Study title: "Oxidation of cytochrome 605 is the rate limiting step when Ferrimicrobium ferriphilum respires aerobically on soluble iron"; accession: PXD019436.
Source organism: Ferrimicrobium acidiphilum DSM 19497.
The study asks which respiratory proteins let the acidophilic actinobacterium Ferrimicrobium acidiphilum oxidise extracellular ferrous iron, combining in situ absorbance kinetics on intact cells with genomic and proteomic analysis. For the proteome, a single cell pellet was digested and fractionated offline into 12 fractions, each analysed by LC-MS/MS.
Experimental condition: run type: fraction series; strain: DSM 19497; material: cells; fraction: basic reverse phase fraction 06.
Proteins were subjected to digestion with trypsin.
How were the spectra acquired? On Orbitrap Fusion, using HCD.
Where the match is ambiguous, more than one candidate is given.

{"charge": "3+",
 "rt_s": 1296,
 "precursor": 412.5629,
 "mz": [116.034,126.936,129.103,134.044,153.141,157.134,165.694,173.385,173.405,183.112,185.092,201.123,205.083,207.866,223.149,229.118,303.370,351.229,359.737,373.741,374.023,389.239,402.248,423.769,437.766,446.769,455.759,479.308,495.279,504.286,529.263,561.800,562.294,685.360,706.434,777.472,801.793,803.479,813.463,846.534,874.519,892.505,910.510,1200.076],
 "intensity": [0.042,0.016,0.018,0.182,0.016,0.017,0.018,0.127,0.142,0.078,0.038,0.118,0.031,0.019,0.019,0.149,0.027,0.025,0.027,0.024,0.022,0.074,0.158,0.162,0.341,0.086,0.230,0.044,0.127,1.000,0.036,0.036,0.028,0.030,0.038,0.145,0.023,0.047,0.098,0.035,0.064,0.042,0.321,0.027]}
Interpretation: IDPPKRPGIGAD
Confidence: near certain
Theoretical neutral mass: 1234.6670 Da; Intensity explained: 57%; Bond coverage: 8 of 11; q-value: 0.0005; Protein: E-cinnamoyl-CoA:R-phenyllactate CoA transferase (fldA, A0A0D8FU31); Residues: 35-46; Taxon: Ferrimicrobium acidiphilum; Observed mass: 1234.667 Da; Specificity: one end was not made by the enzyme
Fragment annotation: {"116.03": "y1-H2O", "134.04": "y1", "201.12": "a2", "205.08": "y2", "229.12": "b2", "455.76": "y9^2", "479.31": "int. PPKR", "495.28": "y10-H2O^2", "504.29": "y10^2", "529.26": "y6", "561.80": "y11^2", "685.36": "y7", "813.46": "y8", "892.51": "y9-H2O", "910.51": "y9"}